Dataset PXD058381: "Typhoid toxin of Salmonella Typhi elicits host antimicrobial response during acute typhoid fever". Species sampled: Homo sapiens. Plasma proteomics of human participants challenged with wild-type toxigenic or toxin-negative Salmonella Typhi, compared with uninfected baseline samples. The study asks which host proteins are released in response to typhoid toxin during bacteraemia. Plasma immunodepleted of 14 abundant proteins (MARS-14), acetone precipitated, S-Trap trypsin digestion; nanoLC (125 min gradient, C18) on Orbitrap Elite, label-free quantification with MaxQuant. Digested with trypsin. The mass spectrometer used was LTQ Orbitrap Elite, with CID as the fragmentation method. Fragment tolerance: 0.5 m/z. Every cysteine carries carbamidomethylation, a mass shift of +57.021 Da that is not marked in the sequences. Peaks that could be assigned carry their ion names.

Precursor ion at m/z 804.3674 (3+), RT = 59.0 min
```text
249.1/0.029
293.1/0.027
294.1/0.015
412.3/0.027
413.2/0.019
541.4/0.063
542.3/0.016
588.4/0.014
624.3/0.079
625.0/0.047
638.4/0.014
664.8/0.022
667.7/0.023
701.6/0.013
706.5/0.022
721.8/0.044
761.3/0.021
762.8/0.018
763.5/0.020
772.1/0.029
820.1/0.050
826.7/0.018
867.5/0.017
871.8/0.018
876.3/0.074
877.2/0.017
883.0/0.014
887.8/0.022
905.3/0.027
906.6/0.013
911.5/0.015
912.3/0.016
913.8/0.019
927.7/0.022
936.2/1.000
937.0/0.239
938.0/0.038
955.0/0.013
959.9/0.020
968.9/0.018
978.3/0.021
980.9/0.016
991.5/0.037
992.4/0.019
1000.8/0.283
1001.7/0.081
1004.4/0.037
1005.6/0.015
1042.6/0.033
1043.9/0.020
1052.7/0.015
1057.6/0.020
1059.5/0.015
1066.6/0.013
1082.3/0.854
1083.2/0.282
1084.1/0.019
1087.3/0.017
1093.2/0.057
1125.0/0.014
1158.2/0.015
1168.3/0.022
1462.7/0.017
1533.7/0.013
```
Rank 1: none found
Observed mass: 2410.080 Da